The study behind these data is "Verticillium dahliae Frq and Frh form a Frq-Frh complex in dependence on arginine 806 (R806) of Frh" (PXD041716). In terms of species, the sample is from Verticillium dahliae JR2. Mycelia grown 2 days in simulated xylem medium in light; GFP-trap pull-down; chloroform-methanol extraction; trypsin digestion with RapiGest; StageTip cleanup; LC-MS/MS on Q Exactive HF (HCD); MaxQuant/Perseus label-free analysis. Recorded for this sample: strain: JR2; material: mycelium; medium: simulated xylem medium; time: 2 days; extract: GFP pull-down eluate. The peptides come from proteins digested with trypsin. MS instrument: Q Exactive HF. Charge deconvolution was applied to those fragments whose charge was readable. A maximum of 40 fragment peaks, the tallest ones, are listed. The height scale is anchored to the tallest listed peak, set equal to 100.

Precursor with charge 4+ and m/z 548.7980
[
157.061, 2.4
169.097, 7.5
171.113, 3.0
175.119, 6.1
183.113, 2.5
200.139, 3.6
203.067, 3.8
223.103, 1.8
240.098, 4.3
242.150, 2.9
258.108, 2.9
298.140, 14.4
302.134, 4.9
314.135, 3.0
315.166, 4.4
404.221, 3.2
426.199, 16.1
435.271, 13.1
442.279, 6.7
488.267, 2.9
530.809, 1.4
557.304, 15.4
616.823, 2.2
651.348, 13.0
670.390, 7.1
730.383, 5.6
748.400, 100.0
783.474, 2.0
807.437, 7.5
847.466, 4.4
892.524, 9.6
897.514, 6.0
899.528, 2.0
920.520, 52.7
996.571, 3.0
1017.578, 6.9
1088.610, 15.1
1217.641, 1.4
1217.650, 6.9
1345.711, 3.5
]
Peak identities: 175.119 y1, 435.271 y3, 651.348 y5, 748.400 y6, 847.466 y7, 488.267 y8++, 807.437 b7, 404.221 b7++, 920.520 b8, 1017.578 b9, 1088.610 b10, 1217.650 b11, 1345.711 b12, 730.383 y6-H2O, 892.524 a8, 169.097 int PA, 171.113 int LG, 240.098 int EQ-H2O, 258.108 int EQ, 298.140 int PAE, 314.135 int PTD, 426.199 int PAEQ
Putative IDs:
1) KLEHELGIPAEQVPTDLFR [0.99]
Formula: C99H158N26O30
Calculated monoisotopic mass: 2191.1637 Da
Error: -0.4 ppm
Share of listed intensity explained: 80%
Protein: isopentenyl-diphosphate Delta-isomerase (BJF96_g8533, A0A2J8DLL3)
Taxon: Verticillium dahliae
Observed mass: 2191.163 Da